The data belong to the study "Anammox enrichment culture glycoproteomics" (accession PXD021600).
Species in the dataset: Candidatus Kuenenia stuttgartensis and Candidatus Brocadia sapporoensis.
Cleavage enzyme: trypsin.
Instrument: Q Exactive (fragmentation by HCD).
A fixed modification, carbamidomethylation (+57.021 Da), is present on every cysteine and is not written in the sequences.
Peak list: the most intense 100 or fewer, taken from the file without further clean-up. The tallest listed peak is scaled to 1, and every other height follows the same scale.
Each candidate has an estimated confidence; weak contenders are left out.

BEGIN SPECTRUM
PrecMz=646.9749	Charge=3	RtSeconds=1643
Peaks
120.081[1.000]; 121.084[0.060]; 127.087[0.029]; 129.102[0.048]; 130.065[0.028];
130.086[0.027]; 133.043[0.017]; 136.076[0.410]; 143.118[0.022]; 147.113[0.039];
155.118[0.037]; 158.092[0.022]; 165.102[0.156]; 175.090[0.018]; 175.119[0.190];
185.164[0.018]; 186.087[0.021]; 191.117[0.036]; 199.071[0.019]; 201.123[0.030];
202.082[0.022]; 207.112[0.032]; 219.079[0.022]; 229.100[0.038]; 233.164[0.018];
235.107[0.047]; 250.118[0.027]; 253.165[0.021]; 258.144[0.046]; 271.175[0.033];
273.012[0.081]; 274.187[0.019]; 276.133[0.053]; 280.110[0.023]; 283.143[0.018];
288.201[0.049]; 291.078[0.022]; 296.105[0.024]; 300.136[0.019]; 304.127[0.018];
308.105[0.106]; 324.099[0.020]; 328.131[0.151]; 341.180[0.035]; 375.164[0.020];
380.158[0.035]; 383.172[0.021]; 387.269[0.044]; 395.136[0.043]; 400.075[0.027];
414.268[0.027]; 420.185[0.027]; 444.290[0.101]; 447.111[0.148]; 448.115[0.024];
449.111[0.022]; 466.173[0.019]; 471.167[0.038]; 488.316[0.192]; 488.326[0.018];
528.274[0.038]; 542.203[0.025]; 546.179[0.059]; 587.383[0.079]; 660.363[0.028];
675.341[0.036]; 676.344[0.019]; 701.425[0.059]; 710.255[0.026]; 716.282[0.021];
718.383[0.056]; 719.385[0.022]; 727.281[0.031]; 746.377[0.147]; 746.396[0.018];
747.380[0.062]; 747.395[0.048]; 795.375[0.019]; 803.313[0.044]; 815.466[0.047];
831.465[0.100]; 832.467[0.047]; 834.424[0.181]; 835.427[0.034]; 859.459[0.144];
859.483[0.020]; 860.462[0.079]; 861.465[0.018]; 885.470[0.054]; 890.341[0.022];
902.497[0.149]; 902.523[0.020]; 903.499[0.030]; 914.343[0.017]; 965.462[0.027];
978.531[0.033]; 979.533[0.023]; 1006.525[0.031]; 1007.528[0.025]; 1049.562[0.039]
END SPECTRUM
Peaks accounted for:
m/z 120.081: imm(F)
m/z 121.084: imm(F) 13C
m/z 133.043: imm(C(cam))
m/z 136.076: imm(Y)
m/z 158.092: y1-NH3
m/z 175.119: y1
m/z 186.087: internal AN
m/z 201.123: internal VT
m/z 202.082: internal SN
m/z 207.112: internal YA-CO
m/z 235.107: internal YA
m/z 271.175: y2-NH3
m/z 280.110: a2
m/z 288.201: y2
m/z 296.105: internal CY-CO
m/z 308.105: b2
m/z 324.099: internal CY
m/z 387.269: y3
m/z 395.136: internal CYA
m/z 420.185: internal YAAN
m/z 466.173: internal CYAA
m/z 471.167: b3
m/z 488.316: y4
m/z 542.203: b4
m/z 587.383: y5
m/z 701.425: y6
m/z 710.255: b6-NH3
m/z 727.281: b6
m/z 815.466: y7
m/z 885.470: y8-NH3
m/z 890.341: b7
m/z 902.497: y8
m/z 903.499: y8 13C
m/z 1049.562: y9
What it could be:
#1 FCYAANYFSNNVTVIR: almost certain, 99%
PTMs: only the fixed ones
Elemental formula: C88H127N23O25S
Theoretical neutral mass: 1937.9094 Da
Error: -3.4 ppm
Bond coverage: 13 of 15
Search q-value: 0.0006